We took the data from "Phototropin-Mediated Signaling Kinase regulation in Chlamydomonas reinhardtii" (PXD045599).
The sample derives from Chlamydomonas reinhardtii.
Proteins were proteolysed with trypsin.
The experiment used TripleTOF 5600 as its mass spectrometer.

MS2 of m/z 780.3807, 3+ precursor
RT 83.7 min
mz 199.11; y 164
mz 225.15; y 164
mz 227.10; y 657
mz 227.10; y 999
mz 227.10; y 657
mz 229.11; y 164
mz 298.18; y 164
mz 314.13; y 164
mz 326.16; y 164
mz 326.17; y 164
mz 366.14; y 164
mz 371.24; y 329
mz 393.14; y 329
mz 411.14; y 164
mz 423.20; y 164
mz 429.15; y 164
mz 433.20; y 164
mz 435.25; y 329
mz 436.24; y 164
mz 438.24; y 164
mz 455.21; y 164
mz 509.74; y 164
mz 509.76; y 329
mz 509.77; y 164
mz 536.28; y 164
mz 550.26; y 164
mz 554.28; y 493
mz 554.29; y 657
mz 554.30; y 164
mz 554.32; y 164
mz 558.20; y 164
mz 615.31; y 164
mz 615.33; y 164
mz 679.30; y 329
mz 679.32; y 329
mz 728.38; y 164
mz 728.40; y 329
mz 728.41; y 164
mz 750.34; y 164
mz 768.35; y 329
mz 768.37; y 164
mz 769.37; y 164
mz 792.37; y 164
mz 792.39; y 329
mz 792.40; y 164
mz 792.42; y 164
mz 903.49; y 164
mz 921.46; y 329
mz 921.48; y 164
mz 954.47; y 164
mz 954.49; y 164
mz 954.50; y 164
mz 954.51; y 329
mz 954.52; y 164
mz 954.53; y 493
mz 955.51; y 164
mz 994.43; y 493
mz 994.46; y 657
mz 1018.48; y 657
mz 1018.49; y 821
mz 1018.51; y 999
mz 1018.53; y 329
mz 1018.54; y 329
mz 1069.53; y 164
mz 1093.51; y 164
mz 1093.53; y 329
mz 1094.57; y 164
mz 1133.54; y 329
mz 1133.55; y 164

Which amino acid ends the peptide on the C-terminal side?
Arginine (R).

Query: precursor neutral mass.
With 1.00728 as the proton mass, (m/z − 1.00728) × 3 = 2338.120 Da.

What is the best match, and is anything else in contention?
1. EPDSEPLPEVLDPEIEDM(ox)IR [98%]

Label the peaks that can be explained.
199.11 is a2, 227.10 is b2, 314.13 is a3, 326.17 is int(PEV), 371.24 is y3-CH4SO, 411.14 is b4-H2O, 435.25 is y3, 455.21 is int(LDPE), 509.76 is y8++, 550.26 is y4, 554.28 is int(PEVLD), 558.20 is b5, 615.31 is y5-CH4SO, 679.32 is y5, 728.40 is y6-CH4SO, 750.34 is b7-H2O, 768.35 is b7, 792.39 is y6, 954.49 is y8-CH4SO, 994.43 is b9, 1018.48 is y8, 1093.51 is b10